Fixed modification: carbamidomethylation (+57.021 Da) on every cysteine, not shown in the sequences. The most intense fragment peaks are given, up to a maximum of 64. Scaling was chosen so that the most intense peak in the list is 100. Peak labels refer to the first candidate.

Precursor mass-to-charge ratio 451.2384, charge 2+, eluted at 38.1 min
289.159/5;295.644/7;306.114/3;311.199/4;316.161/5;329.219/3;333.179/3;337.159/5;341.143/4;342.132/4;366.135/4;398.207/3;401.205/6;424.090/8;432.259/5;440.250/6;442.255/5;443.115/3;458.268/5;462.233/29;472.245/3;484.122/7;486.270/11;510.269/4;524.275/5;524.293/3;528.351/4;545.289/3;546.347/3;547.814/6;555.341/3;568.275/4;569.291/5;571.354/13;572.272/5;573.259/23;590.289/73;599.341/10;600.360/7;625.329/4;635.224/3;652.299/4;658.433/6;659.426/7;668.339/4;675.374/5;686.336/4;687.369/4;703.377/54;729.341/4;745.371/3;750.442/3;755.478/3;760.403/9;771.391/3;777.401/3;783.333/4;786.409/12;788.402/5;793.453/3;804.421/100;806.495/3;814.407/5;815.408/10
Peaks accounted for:
- 462.233: y4
- 590.289: y5
- 295.644: y5 2+
- 703.377: y6
- 804.421: y7
- 440.250: b4
- 569.291: b5
- 316.161: y3-NH3
- 572.272: y5-H2O
- 573.259: y5-NH3
- 686.336: y6-NH3
- 786.409: y7-H2O
Putative IDs: {"PTLQETGR": "99%"}
Formula: C37H64N12O14; Precursor mass error: -4.7 ppm; Cleavages seen: 5 of 7; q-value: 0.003; Species: Flavobacterium johnsoniae; Measured neutral mass: 900.462 Da

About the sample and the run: Material from Flavobacterium johnsoniae was analysed. Experimental condition: medium: CYE medium. Digest: trypsin. The measurements were made on timsTOF Pro.